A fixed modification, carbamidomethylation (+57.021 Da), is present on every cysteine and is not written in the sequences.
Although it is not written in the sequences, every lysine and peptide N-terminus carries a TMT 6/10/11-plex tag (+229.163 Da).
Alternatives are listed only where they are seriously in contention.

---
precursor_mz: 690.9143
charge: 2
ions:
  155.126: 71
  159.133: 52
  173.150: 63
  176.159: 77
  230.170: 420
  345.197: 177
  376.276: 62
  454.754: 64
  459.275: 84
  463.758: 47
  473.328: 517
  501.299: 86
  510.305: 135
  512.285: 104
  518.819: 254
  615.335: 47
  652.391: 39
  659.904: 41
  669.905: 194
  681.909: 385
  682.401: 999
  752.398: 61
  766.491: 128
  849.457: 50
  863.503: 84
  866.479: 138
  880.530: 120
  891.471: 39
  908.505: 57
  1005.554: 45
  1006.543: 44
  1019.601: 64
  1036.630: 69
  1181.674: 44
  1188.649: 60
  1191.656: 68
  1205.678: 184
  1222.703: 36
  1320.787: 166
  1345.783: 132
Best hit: DRNHRPK 0.95
Monoisotopic mass: 1379.8152 Da
Explained intensity: 69%
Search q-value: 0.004
Fragment ions:
* 230.170 = intact tag
* 345.197 = b_1
* 376.276 = y_1
* 454.754 = b_5++
* 473.328 = y_2
* 501.299 = b_2
* 510.305 = y_6-NH3++
* 518.819 = y_6++
* 615.335 = b_3
* 681.909 = precursor-H2O++
* 682.401 = precursor-NH3++
* 752.398 = b_4
* 766.491 = y_4
* 863.503 = y_5-NH3
* 880.530 = y_5
* 891.471 = b_5-NH3
* 908.505 = b_5
* 1005.554 = b_6
* 1019.601 = y_6-NH3
* 1036.630 = y_6

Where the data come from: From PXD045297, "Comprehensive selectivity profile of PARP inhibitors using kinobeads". This one is from Homo sapiens. Recorded for this sample: material: lysate mix of HEK293, K-562, HepG2 cells and placenta; method: kinobeads pull-down, TMT labelled. Digested with trypsin.